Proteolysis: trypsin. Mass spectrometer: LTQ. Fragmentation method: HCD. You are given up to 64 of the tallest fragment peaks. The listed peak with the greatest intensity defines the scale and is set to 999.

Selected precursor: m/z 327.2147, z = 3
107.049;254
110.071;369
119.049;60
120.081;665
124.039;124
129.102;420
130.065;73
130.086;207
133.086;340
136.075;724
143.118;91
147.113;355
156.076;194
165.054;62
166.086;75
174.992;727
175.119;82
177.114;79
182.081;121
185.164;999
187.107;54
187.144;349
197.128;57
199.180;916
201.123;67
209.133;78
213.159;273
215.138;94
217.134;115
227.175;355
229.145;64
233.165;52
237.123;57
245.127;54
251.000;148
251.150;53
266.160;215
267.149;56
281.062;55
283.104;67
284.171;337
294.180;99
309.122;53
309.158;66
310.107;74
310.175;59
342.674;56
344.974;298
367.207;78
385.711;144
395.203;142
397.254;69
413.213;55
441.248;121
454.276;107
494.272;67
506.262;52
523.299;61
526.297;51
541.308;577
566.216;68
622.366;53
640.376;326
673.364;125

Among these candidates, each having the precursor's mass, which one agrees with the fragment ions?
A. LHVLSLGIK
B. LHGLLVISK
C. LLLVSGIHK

C = LLLVSGIHK.

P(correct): 0.99
Fragment annotation:
| m/z | ion |
|---|---|
| 110.071 | H immonium |
| 129.102 | y1-H2O |
| 130.086 | y1-NH3 |
| 147.113 | y1 |
| 199.180 | a2 |
| 227.175 | b2 |
| 266.160 | y2-H2O |
| 284.171 | y2 |
| 395.203 | int(SGIH) |
| 397.254 | y3 |
| 454.276 | y4 |
| 523.299 | y5-H2O |
| 541.308 | y5 |
| 622.366 | y6-H2O |
| 640.376 | y6 |